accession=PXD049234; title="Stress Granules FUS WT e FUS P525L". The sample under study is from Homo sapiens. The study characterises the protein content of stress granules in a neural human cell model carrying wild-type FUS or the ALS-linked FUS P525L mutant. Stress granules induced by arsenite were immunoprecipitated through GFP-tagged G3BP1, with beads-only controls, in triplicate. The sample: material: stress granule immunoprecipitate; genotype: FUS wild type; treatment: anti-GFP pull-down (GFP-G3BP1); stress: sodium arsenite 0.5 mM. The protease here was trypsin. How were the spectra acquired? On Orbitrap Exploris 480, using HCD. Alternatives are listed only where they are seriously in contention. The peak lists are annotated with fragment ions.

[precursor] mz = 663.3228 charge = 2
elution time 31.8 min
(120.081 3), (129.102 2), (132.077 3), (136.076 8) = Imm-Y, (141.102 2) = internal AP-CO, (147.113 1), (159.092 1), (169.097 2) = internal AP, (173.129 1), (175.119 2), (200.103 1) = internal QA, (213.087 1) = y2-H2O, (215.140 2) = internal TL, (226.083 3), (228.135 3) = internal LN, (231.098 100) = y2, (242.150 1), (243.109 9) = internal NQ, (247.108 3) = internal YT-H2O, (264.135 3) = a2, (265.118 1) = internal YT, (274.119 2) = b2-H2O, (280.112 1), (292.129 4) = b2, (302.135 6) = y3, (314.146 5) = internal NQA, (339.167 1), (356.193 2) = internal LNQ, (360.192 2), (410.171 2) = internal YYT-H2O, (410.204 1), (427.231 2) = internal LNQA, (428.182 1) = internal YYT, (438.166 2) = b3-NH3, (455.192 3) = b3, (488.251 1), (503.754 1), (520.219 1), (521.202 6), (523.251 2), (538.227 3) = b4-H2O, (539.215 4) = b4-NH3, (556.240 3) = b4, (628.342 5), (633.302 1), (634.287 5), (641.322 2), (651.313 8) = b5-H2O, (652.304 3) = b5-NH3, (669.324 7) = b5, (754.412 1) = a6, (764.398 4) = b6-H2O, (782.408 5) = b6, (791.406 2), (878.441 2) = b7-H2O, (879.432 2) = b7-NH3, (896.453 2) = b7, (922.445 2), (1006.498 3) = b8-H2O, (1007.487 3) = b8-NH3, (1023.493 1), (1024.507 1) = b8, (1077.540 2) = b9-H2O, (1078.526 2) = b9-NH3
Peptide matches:
1) QYYTLLNQAPD (0.99)
Elemental formula: C60H88N14O20
Theoretical neutral mass: 1324.6299 Da
Mass error: +0.8 ppm
Matched intensity: 81%
Backbone bonds with an ion: 8 of 10
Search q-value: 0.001
Organism: Homo sapiens
Peptide ends: one end was not made by the enzyme